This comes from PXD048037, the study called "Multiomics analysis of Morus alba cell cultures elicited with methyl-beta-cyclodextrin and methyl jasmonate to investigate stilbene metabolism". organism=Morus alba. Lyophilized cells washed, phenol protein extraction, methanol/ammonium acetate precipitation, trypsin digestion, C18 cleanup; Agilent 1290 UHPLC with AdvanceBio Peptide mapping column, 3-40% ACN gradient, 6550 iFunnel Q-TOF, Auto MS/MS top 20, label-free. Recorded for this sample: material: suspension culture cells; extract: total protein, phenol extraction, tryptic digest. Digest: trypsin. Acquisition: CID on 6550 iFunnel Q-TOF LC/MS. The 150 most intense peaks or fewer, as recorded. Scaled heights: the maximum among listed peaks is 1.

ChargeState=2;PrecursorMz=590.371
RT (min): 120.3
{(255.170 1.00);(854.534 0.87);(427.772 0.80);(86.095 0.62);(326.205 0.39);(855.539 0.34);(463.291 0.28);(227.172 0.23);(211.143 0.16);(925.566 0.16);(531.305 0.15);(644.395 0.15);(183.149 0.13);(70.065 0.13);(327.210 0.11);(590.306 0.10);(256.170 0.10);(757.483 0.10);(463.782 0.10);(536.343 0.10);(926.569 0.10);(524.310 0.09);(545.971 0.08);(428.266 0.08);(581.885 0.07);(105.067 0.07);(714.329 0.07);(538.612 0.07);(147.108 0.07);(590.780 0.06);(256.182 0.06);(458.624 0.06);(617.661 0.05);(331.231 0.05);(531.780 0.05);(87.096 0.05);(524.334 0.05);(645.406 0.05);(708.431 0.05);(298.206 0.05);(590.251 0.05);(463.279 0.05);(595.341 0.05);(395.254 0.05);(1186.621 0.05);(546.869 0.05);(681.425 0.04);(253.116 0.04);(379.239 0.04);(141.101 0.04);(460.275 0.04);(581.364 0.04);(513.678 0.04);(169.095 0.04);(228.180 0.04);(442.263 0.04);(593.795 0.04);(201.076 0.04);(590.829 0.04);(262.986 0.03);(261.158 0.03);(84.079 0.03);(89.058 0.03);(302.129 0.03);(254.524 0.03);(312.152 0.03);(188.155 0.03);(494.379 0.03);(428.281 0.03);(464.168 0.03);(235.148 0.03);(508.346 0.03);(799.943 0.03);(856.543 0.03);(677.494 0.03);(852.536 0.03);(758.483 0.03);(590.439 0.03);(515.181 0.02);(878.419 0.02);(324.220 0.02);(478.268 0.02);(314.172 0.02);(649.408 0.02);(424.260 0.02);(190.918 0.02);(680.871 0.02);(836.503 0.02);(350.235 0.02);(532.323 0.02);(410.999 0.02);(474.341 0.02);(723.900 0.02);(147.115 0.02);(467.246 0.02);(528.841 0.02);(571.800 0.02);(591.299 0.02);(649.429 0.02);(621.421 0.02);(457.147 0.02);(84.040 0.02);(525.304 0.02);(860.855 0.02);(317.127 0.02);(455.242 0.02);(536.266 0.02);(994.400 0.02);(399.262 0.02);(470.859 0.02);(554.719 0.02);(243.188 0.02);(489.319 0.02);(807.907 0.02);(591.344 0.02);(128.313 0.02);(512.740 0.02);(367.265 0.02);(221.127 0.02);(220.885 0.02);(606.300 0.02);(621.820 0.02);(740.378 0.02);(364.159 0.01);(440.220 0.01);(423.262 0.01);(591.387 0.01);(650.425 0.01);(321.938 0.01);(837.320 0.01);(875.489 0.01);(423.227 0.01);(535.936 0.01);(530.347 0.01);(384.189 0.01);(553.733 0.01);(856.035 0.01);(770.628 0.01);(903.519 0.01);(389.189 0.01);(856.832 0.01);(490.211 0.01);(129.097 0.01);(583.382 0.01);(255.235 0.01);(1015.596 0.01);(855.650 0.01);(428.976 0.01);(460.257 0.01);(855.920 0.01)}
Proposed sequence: (fo)-LIAPILAELAK - highly likely, 85% or anything else - less likely, 15%
Chemical formula: C56H98N12O15
Source protein: Thioredoxin H-type 1 (L484_021898, W9S3Z3)
Fragment matches:
immonium P	70.07
immonium L/I	86.10
internal-AP-CO	141.10
y1	147.12
internal-AP	169.10
internal-PI-CO	183.15
internal-PI	211.14
a2	227.17
b2	255.17
b2 M+1	256.17
a3	298.21
internal-LAE	314.17
b3	326.21
b3 M+1	327.21
y3	331.23
y7(2+)	379.24
b4	423.26
y8(2+)	427.77
y4-H2O	442.26
y4	460.28
y9(2+)	463.29
a5	508.35
internal-PILAE	524.31
y5	531.31
b5	536.34
prec-H2O(2+)	581.36
y6	644.40
b6	649.43
y7	757.48
y7 M+1	758.48
y8	854.53
y8 M+1	855.54
y9	925.57
y9 M+1	926.57